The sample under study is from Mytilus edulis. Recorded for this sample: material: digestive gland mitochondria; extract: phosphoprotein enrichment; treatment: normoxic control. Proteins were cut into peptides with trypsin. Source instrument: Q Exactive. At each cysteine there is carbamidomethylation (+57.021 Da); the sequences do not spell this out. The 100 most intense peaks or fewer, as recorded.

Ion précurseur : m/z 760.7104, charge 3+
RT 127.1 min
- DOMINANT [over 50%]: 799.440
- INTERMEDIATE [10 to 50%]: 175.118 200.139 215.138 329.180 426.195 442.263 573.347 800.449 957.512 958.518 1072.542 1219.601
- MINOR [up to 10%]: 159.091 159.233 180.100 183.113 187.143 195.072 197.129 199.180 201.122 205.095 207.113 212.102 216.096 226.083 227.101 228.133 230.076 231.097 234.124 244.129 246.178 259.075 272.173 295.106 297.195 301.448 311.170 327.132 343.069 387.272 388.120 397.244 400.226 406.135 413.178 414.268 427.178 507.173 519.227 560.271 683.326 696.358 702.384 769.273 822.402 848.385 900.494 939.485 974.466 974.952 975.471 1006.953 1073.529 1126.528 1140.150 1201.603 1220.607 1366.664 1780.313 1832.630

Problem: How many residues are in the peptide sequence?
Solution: Residues: 19.

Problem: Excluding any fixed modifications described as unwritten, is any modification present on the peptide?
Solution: Yes. Modification list: oxidation on M9.

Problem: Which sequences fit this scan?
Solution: LTNIITEEM[Oxidation]FDGTPEWIVR
Estimated confidence: high

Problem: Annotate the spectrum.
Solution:
imm(W): 159.091
y1: 175.118
a2: 187.143
b2-H2O: 197.129
internal-NI-CO: 200.139
b2: 215.138
internal-TN: 216.096
internal-PE: 227.101
internal-NI: 228.133
internal-TE: 231.097
b3-H2O: 311.170
b3: 329.180
y3: 387.272
y6++: 400.226
internal-PEW: 413.178
a4: 414.268
b4: 442.263
internal-TEEM[Oxidation]: 507.173
y4: 573.347
y5: 702.384
y6: 799.440
y6 13C: 800.449
y7: 900.494
y8-H2O: 939.485
y8: 957.512
y8 13C: 958.518
y9: 1072.542
y10-H2O: 1201.603
y10: 1219.601
y10 13C: 1220.607

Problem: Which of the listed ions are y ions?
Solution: y1, y3, y4, y5, y6, y7, y8, y9 and y10.

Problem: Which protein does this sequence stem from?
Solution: Protein farnesyltransferase subunit beta (MEDL_48015, A0A8S3U3K2), residues 202 to 220.

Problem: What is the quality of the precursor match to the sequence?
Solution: We calculate m/z 760.7121, so the error is -2.2 ppm.

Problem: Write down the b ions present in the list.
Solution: b2, b3 and b4.